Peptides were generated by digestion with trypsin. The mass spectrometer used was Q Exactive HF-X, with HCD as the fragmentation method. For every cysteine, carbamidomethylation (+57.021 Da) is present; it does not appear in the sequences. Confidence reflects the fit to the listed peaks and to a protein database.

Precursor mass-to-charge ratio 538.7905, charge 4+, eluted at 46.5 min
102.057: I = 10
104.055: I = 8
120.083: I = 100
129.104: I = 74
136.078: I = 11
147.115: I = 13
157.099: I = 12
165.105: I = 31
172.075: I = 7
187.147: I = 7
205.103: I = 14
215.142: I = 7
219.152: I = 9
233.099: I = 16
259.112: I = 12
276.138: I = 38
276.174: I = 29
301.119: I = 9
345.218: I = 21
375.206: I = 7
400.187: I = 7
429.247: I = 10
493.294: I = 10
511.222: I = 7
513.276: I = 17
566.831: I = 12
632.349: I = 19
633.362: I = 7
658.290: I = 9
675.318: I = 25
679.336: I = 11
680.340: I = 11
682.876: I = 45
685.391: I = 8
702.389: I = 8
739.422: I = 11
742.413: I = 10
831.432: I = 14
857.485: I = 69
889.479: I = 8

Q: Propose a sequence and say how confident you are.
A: FQVGNELTMFKPGETKPTK, probability 0.99

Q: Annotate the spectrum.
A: 102.057 [imm. E]; 104.055 [imm. M]; 120.083 [imm. F]; 129.104 [y1-H2O]; 147.115 [y1]; 157.099 [int(VG)]; 172.075 [int(GN)]; 187.147 [int(LT-CO)]; 205.103 [int(TM-CO)]; 215.142 [int(LT)]; 233.099 [int(TM)]; 259.112 [b2-NH3]; 276.138 [b2]; 276.174 [int(FK)]; 301.119 [int(GNE)]; 345.218 [y3]; 375.206 [b3]; 400.187 [int(VGNE)]; 429.247 [y8++]; 493.294 [y9++]; 513.276 [int(PGETK)]; 566.831 [y10++]; 632.349 [y11++]; 658.290 [b6-NH3]; 675.318 [b6]; 682.876 [y12++]; 685.391 [y6-H2O]; 739.422 [y13++]; 742.413 [y7-H2O]; 857.485 [y8]; 889.479 [y16++]

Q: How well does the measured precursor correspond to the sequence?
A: Calculated m/z 538.7831 implies an error of +13.7 ppm.